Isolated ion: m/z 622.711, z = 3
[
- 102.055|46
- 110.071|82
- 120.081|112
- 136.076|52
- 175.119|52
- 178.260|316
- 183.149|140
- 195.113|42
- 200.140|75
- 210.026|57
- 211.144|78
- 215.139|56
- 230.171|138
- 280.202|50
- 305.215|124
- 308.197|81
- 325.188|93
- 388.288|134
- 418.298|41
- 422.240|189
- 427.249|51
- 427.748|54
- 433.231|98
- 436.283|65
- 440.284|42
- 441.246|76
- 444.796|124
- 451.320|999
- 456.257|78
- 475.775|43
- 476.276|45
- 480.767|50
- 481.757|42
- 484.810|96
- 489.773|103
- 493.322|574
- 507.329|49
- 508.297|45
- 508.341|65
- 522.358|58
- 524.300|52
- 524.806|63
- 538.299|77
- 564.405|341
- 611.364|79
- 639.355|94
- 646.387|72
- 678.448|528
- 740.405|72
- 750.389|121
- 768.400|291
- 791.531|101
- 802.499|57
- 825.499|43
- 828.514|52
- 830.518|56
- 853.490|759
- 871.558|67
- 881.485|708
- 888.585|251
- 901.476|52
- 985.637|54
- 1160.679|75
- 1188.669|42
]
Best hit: IEGRPGASLPPLNLK[TMTpro] (confidence 99%)
Intensity explained: 74% | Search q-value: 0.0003 | Order not fixed by the main ion series: I1-R4, P5-S8
Peak identities: 102.055: E immonium | 183.149: int LP-CO | 195.113: int PP | 211.144: int LP | 215.139: a2 | 305.215: whole tag | 308.197: int LPP | 325.188: int PLN | 422.240: int PPLN | 436.283: y5-NH3(2+) | 441.246: b9(2+) | 444.796: y5(2+) | 451.320: y1 | 456.257: b4 | 480.767: b10-H2O(2+) | 484.810: y6-NH3(2+) | 489.773: b10(2+) | 493.322: y6(2+) | 538.299: b11(2+) | 564.405: y2 | 678.448: y3 | 740.405: a8 | 750.389: b8-H2O | 768.400: b8 | 791.531: y4 | 853.490: a9 | 871.558: y5-NH3 | 881.485: b9 | 888.585: y5 | 985.637: y6 | 1160.679: a12 | 1188.669: b12

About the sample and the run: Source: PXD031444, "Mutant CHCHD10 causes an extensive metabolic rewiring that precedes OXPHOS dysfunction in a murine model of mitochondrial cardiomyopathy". Organism: Mus musculus. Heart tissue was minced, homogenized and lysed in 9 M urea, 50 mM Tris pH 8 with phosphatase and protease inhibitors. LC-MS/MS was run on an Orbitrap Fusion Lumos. Experimental condition: material: heart. Cleavage enzyme: trypsin. Setup: Orbitrap Fusion Lumos, HCD.